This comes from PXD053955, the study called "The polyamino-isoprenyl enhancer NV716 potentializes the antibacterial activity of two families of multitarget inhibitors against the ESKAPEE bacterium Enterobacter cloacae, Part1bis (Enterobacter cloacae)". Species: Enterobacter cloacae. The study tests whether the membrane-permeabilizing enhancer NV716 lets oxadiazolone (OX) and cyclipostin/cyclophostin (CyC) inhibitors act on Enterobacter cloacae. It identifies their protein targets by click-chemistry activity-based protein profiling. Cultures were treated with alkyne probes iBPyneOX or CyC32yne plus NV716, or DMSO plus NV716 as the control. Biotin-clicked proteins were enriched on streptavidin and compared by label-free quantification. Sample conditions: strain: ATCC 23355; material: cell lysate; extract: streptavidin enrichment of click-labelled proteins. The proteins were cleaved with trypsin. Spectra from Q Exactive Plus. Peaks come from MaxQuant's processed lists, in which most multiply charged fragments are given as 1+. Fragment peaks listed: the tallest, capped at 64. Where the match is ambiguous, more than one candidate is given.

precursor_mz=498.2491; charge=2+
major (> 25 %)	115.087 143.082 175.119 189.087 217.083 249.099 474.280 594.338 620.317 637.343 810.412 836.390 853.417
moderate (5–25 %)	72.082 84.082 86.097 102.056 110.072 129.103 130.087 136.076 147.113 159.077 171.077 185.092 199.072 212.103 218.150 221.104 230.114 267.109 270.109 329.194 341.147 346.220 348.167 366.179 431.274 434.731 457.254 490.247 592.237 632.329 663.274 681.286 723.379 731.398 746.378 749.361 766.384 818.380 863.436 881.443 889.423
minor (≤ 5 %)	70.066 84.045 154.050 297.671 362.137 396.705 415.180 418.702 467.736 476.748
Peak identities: 84.045 -> imm. Q-NH3 | 84.082 -> imm. K-NH3 | 115.087 -> a2 | 136.076 -> imm. Y | 143.082 -> b2 | 175.119 -> y1 | 212.103 -> b3-H2O | 230.114 -> b3 | 297.671 -> y4++ | 418.702 -> y6-NH3++ | 431.274 -> y3 | 594.338 -> y4 | 749.361 -> y5-NH3 | 766.384 -> y5 | 836.390 -> y6-NH3 | 853.417 -> y6
Best hit: AASD[+57.0215]YQKR
Match confidence: 90%
PTMs: carbamidomethylation on D4 | Theoretical neutral mass: 994.4832 Da | Cleavages seen: 5 of 7 | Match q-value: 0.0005